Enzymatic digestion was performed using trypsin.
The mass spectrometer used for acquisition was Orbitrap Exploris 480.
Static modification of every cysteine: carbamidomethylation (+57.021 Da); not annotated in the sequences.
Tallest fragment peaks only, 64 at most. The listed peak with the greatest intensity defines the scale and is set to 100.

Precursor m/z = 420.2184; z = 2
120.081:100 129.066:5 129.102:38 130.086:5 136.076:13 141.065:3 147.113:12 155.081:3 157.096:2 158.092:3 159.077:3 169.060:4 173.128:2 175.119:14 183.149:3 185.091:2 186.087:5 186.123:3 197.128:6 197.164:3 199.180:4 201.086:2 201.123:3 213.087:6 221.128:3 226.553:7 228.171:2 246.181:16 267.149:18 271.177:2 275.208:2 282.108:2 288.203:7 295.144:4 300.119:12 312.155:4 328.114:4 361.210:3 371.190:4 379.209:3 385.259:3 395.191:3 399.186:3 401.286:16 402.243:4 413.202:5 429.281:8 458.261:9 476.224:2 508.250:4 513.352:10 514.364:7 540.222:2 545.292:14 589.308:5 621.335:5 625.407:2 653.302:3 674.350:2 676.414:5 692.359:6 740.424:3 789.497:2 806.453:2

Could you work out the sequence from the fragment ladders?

The precursor at m/z 420.2184 with charge 2+ has a neutral mass of 838.422 Da.

The y ions, taken from the C-terminus, build up from water plus a proton (19.018):
y1 147.113: +128.095 = K
y2 246.181: +99.068 = V
y3 361.210: +115.029 = D
y4 458.261: +97.051 = P
y5 545.292: +87.031 = S
y6 692.359: +147.067 = F
From: last y ion; to: whole peptide (MH+); difference: 147.07 = F

The peptide assignment is FFSPDVK, for which the calculated mass is 838.423 Da.

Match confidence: very high
Peak annotations: 120.08: imm. F | 129.10: y_1-H2O | 130.09: y_1-NH3 | 147.11: y_1 | 157.10: internal SP-CO | 185.09: internal SP | 213.09: internal PD | 228.17: y_2-H2O | 246.18: y_2 | 267.15: a_2 | 282.11: internal SPD-H2O | 295.14: b_2 | 300.12: internal SPD | 312.16: internal PDV | 361.21: y_3 | 399.19: internal SPDV | 458.26: y_4 | 545.29: y_5 | 674.35: y_6-H2O | 692.36: y_6